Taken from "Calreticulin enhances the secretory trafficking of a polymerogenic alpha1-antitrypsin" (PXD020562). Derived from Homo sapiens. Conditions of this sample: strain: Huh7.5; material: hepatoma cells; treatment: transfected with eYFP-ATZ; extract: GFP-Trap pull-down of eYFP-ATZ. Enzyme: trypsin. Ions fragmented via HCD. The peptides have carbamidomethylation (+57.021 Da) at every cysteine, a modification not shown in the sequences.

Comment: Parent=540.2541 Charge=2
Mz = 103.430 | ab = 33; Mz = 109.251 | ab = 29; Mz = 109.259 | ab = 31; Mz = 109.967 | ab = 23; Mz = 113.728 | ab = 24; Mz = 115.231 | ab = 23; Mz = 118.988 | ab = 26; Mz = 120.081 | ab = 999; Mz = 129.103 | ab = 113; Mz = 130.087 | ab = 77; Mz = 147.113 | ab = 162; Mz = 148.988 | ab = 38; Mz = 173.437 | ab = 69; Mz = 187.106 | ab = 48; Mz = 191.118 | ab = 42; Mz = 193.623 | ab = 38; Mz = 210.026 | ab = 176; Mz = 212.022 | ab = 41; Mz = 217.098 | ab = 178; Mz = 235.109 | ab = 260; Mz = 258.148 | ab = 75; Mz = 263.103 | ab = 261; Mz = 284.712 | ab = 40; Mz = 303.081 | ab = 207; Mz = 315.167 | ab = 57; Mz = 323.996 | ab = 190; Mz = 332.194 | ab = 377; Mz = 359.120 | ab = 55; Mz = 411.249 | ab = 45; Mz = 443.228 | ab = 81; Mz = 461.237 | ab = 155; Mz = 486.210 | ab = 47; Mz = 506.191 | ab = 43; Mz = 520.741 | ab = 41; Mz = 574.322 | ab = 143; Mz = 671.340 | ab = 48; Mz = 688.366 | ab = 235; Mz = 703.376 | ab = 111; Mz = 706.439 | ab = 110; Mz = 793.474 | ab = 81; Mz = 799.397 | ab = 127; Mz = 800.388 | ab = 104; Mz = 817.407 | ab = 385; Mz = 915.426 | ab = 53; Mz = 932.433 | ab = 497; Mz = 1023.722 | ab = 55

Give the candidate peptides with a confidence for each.
FDENGQEIK
Confidence: confident

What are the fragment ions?
ion	m/z
immonium F	120.081
y1-H2O	129.103
y1-NH3	130.087
y1	147.113
a2	235.109
b2	263.103
internal-DEN	359.120
b4	506.191
y5	574.322
y6-NH3	671.340
y6	688.366
y7-H2O	799.397
y7-NH3	800.388
y7	817.407
y8	932.433

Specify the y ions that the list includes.
y1, y5, y6, y7 and y8.

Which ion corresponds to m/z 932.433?
The ion at m/z 932.433 is y8, corresponding to the last 8 residues (DENGQEIK), charge 1+.